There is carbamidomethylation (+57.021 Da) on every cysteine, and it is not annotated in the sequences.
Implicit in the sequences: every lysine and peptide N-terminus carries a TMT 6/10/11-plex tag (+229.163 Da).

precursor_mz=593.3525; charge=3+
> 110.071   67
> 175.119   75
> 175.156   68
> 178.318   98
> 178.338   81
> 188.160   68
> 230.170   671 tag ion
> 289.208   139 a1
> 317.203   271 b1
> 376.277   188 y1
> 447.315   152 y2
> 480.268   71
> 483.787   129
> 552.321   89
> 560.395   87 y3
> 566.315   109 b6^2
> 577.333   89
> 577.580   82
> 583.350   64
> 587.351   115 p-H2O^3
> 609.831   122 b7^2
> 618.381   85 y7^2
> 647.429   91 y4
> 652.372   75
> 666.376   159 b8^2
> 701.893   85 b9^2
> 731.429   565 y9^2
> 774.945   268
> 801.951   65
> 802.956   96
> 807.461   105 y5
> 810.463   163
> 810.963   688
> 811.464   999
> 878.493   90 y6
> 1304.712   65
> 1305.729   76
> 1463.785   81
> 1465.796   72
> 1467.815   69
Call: SPEKACSLAK (0.99)
Chemical formula: C69[13C]12H139N16[15N]3O22S | Calculated monoisotopic mass: 1777.0376 Da | Precursor error: -1.1 ppm | Residues whose order the peaks leave open: P2-E3

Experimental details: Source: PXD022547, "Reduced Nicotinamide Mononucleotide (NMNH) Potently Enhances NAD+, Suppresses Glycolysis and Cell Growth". The biological source of the sample is Homo sapiens. Proteolysis was carried out with trypsin. Acquisition details: instrument Orbitrap Fusion Lumos, fragmentation HCD.